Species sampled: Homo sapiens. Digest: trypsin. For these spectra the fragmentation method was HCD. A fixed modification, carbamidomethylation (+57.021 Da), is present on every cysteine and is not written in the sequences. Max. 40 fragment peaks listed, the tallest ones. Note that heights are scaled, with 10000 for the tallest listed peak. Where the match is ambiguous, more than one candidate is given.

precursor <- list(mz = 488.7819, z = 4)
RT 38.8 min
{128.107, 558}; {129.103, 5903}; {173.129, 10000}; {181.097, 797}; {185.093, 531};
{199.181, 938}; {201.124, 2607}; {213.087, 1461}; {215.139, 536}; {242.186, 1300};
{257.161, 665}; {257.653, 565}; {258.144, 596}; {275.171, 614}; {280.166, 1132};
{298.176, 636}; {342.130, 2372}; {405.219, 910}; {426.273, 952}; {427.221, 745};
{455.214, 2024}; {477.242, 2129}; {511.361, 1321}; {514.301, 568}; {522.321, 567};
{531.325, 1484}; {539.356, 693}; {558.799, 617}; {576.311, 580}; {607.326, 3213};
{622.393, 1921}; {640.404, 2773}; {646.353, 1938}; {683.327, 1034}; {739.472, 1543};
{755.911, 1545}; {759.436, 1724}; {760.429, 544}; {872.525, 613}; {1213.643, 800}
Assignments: 275.171 (y2 +QK), 531.325 (y4 +QK), 646.353 (y5 +D), 759.436 (y6 +I), 872.525 (y7 +I), 558.799 (y9^2 +DE), 1213.643 (y10 +P), 607.326 (y10^2), 405.219 (y10^3), 755.911 (y13^2 +PTV), 201.124 (b2 +SI), 539.356 (b5 +IKP), 640.404 (b6 +T), 739.472 (b7 +V), 129.103 (y1-18), 257.161 (y2-18), 258.144 (y2-17), 514.301 (y4-17), 257.653 (y4-17^2), 622.393 (b6-18), 173.129 (a2), 511.361 (a5), 185.093 (int. PD-28), 213.087 (int. PD), 242.186 (int. IK), 280.166 (int. PTV-18), 298.176 (int. PTV), 342.130 (int. PDE), 426.273 (int. KPTV), 455.214 (int. PDEI), 683.327 (int. PDEIID)
Possible sequences:
* SIIKPTVPDEIIDQKQK (prob. 99%)
Modified residues: none
Monoisotopic mass: 1951.0990 Da
Backbone bonds with an ion: 11 of 16
Protein: Advillin (AVIL, O75366)
Position in protein: 231-247
Protein's organism: Homo sapiens
Neutral mass: 1951.098 Da
Order not fixed by the main ion series: S1-I2, I3-K4, D9-E10, Q14-K15, Q16-K17